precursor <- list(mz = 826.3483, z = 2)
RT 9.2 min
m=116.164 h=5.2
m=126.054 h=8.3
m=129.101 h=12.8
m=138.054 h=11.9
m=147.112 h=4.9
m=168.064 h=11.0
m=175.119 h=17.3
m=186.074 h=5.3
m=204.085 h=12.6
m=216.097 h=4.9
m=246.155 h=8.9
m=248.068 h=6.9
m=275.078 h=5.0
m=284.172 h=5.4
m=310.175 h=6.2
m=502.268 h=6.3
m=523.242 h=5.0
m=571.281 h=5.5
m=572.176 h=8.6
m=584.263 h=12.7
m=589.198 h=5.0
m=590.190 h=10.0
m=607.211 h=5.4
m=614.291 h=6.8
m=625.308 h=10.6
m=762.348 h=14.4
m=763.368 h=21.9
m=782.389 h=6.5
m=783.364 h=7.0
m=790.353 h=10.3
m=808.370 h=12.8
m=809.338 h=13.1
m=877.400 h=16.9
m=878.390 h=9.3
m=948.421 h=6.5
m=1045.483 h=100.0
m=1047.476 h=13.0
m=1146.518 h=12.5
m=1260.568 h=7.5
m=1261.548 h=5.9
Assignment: GSSC[+57.0215]NTPASC[+57.0215]QQQAR (99%)
Mods: carbamidomethylation on C4 and carbamidomethylation on C10 | Elemental formula: C61H102N24O26S2 | Calculated mass: 1650.6839 Da | Precursor mass error: -1.1 ppm | Explained intensity: 50% | Bonds covered: 9 of 14 | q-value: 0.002 | Protein match: Peptidoglycan recognition protein 1 (PGLYRP1, O75594) | Residues: 64-78 | Species: Homo sapiens | Neutral mass: 1650.682 Da
Assignments: y9 (1045.483) | y1 (175.119) | y7 (877.400) | y10 (1146.518) | y6 (790.353) | b6-NH3 (590.190) | y2 (246.155) | y11 (1260.568) | internal-SC[+57.0215] (248.068) | y8 (948.421) | y4 (502.268) | b6 (607.211) | internal-C[+57.0215]N (275.078) | y9++ (523.242) | b6-H2O (589.198) | internal-NT (216.097)

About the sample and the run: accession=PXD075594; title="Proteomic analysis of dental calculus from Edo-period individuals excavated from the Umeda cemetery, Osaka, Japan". The material is from Homo sapiens. Recorded for this sample: material: dental calculus (archaeological). Proteins were digested with trypsin. Instrument and fragmentation method: Q Exactive Plus, HCD.